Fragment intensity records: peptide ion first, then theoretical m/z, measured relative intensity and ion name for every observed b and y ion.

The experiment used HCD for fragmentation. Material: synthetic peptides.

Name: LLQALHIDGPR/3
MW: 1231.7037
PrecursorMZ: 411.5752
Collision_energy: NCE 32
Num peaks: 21
175.119 19 y1
227.175 27 b2
272.172 6 y2
279.156 1 y5++
329.193 100 y3
338.711 1 b6++
347.685 58 y6++
355.234 2 b3
404.227 20 y7++
426.271 2 b4
439.746 26 y8++
444.220 35 y4
503.775 37 y9++
539.355 1 b5
557.304 55 y5
560.317 36 y10++
676.414 5 b6
694.363 60 y6
807.447 26 y7
878.484 24 y8
1006.543 1 y9

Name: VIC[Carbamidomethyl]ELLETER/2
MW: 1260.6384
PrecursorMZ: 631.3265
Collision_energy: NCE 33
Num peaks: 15
175.119 12 y1
213.160 12 b2
304.162 3 y2
373.190 5 b3
405.209 11 y3
502.233 5 b4
525.250 4 y8++
534.252 20 y4
615.317 1 b5
647.336 33 y5
760.420 37 y6
889.463 33 y7
958.491 1 b8
1049.493 100 y8
1162.577 5 y9

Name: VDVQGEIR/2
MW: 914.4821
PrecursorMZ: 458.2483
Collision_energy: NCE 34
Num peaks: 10
175.119 100 y1
215.103 11 b2
288.203 57 y2
314.171 6 b3
351.201 2 y6++
417.246 14 y3
474.267 16 y4
602.326 13 y5
701.394 10 y6
816.421 12 y7

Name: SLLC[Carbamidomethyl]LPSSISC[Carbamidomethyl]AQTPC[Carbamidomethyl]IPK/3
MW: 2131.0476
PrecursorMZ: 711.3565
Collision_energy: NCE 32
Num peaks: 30
147.113 16 y1
201.123 55 b2
244.166 100 y2
307.670 8 y5++
314.207 29 b3
357.250 8 y3
358.194 7 y6++
474.238 20 b4
517.280 8 y4
537.757 2 y9++
587.322 17 b5
614.333 59 y5
684.375 4 b6
715.381 36 y6
771.407 5 b7
773.374 18 y14++
843.439 17 y7
858.439 9 b8
914.476 24 y8
971.523 3 b9
1058.555 3 b10
1074.507 13 y9
1161.539 14 y10
1274.623 1 y11
1289.623 1 b12
1361.655 4 y12
1417.681 1 b13
1448.687 1 y13
1518.729 2 b14
1545.740 3 y14

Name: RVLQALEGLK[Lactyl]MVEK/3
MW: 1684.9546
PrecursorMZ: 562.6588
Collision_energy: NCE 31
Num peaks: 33
147.113 19 y1
249.163 21 b4++
276.155 13 y2
284.682 12 b5++
341.224 4 b6++
353.694 4 y5++
369.261 9 b3
375.224 11 y3
405.745 1 b7++
410.236 4 y6++
434.256 2 b8++
438.747 3 y7++
497.319 29 b4
503.268 1 y8++
506.264 20 y4
559.810 1 y9++
568.357 100 b5
590.856 1 b10++
595.328 1 y10++
656.376 1 b11++
681.441 31 b6
705.911 1 b12++
706.380 31 y5
810.483 13 b7
819.464 8 y6
867.505 13 b8
876.486 35 y7
980.589 5 b9
1005.529 27 y8
1118.613 1 y9
1180.705 2 b10
1189.650 2 y10
1311.745 1 b11

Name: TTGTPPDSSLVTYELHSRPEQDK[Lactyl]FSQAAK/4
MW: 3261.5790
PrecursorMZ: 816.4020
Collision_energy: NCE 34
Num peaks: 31
147.113 15 y1
203.103 34 b2
218.150 12 y2
260.124 6 b3
289.187 12 y3
361.172 14 b4
417.246 3 y4
504.278 9 y5
567.617 5 y14+++
651.346 5 y6
736.362 7 y18+++
782.392 10 y13++
850.921 23 y14++
865.101 2 y22+++
907.463 20 y15++
935.794 16 y24+++
966.489 3 y8
968.145 100 y25+++
971.979 17 b18++
971.984 17 y16++
1053.516 18 y17++
1054.518 13 y28+++
1104.040 34 y18++
1153.574 21 y19++
1210.116 5 y20++
1253.632 6 y21++
1297.148 8 y22++
1320.632 6 b13
1320.643 6 y11
1354.662 10 y23++
1403.188 14 y24++

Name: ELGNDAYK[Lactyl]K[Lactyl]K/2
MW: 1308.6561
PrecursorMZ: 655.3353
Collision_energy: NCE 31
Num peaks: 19
147.113 70 y1
243.134 30 b2
300.155 3 b3
347.229 92 y2
448.740 2 y6++
482.225 1 b8++
505.761 7 y7++
529.225 6 b5
547.345 88 y3
590.814 4 y9++
600.262 3 b6
710.408 77 y4
781.445 77 y5
896.472 44 y6
963.442 4 b8
1010.515 10 y7
1067.537 100 y8
1163.558 1 b9
1180.621 2 y9

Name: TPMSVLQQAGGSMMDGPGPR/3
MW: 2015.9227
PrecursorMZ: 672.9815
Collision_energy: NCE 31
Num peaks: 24
165.100 1 y3++
175.119 72 y1
272.172 25 y2
365.171 5 y7++
417.180 26 b4
426.246 24 y4
474.207 1 y9++
483.267 100 y5
516.249 28 b5
598.294 60 y6
629.333 36 b6
729.335 63 y7
751.348 13 y15++
757.391 33 b7
885.450 17 b8
947.407 14 y9
956.487 27 b9
958.445 1 y19++
1004.429 16 y10
1013.508 1 b10
1061.450 54 y11
1132.487 16 y12
1157.562 9 b12
1260.546 4 y13

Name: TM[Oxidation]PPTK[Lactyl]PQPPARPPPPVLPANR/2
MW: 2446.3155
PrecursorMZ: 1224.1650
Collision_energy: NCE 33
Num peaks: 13
175.119 47 y1
289.162 7 y2
457.252 39 y4
570.336 14 y5
739.933 27 y14++
744.360 11 b6
852.489 22 y16++
863.510 9 y8
952.547 12 y17++
960.562 13 y9
1051.597 19 y19++
1057.615 100 y10
1100.124 84 y20++

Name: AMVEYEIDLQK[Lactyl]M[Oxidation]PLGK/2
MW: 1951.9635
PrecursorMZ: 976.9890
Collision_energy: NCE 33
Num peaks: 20
147.113 39 y1
203.085 54 b2
204.134 43 y2
302.153 24 b3
317.218 6 y3
414.271 98 y4
431.196 25 b4
559.300 5 y9++
561.307 49 y5
594.259 9 b5
723.302 9 b6
761.423 14 y6
889.481 100 y7
951.413 6 b8
1002.565 15 y8
1064.497 5 b9
1117.592 24 y9
1230.676 16 y10
1359.719 15 y11
1522.782 8 y12

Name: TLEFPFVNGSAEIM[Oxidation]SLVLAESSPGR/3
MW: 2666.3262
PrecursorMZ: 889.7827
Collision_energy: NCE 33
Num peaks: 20
165.100 8 y3++
175.119 79 y1
215.139 72 b2
232.140 10 y2
252.132 8 y5++
329.193 26 y3
344.182 37 b3
416.225 31 y4
491.250 16 b4
503.257 47 y5
632.300 42 y6
703.337 95 y7
735.371 11 b6
816.421 100 y8
834.440 15 b7
915.489 74 y9
1028.573 15 y10
1115.605 27 y11
1262.641 18 y12
1292.616 10 b12

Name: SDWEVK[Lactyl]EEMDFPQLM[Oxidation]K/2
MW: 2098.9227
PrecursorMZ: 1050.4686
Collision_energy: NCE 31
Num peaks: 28
147.113 15 y1
203.066 3 b2
294.148 32 y2
389.146 51 b3
407.232 13 y3
513.243 2 y8++
518.188 91 b4
535.291 7 y4
617.257 34 b5
632.344 100 y5
642.286 2 y10++
742.344 10 y11++
779.412 27 y6
783.327 2 b12++
791.878 2 y12++
817.373 24 b6
894.439 7 y7
946.415 12 b7
949.439 3 y14++
1025.479 22 y8
1075.458 11 b8
1154.522 40 y9
1206.498 3 b9
1283.565 45 y10
1468.594 3 b11
1483.681 24 y11
1582.749 10 y12
1711.792 4 y13